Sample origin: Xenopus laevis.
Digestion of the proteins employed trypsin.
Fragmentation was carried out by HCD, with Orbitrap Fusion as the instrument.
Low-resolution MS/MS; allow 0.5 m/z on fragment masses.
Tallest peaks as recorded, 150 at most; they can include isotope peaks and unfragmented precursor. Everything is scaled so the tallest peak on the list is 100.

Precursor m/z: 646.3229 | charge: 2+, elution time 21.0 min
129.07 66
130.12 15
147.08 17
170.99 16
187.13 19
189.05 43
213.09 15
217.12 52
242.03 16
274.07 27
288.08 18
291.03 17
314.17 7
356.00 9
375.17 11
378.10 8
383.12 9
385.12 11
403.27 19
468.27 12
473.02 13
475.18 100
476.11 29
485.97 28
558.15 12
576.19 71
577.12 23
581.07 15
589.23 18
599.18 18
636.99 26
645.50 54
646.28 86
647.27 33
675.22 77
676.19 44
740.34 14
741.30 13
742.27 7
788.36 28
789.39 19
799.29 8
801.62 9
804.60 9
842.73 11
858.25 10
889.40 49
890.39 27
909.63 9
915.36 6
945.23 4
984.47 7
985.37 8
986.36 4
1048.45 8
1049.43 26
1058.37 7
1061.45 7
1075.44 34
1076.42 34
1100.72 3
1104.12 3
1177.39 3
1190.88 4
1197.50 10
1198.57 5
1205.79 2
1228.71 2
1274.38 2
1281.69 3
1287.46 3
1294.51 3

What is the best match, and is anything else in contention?
SEGETIVTPSSGK
ID confidence: 0.99
Close rivals: none close

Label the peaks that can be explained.
129.07 [y1-H2O], 147.08 [y1], 189.05 [a2], 217.12 [b2], 274.07 [b3 or y3-NH3], 291.03 [y3], 378.10 [y4], 385.12 [b4-H2O], 475.18 [y5], 558.15 [y6-H2O], 576.19 [y6], 577.12 [y6 isotope], 589.23 [a6], 599.18 [b6-H2O], 675.22 [y7], 676.19 [y7 isotope], 788.36 [y8], 799.29 [b8-H2O], 889.40 [y9], 890.39 [y9 isotope], 1058.37 [y11-NH3], 1075.44 [y11]

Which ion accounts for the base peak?
Peak m/z 475.18 -> y5: the last 5 residues (PSSGK), charge 1+.